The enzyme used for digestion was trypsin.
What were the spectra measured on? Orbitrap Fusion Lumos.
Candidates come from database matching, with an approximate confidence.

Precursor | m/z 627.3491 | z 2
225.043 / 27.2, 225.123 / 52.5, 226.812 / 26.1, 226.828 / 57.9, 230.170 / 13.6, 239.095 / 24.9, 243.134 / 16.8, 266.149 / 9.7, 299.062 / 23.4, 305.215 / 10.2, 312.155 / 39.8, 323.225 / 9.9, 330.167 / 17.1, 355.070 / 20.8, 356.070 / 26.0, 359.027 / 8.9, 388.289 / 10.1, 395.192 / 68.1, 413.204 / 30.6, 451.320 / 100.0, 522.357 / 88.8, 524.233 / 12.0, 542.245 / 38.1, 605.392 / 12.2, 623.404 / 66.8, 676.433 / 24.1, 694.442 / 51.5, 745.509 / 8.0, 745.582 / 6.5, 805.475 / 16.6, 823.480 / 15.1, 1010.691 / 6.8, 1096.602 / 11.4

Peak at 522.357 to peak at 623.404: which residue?
The residue matching the gap of 101.047 is threonine (T), residue mass 101.048.

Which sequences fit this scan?
[+42.0106]-SLSTEATAK[+304.2071], 99%

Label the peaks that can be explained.
451.320 y1
522.357 y2
623.404 y3
225.123 b2-H2O
694.442 y4
312.155 b3-H2O
542.245 b5-H2O
413.204 b4-H2O
676.433 y4-H2O
330.167 b3
243.134 b2
805.475 y5-H2O
823.480 y5
605.392 y3-H2O
305.215 tag ion

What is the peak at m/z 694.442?
It is y4 at m/z 694.442: the last 4 residues (ATAK), charge 1+.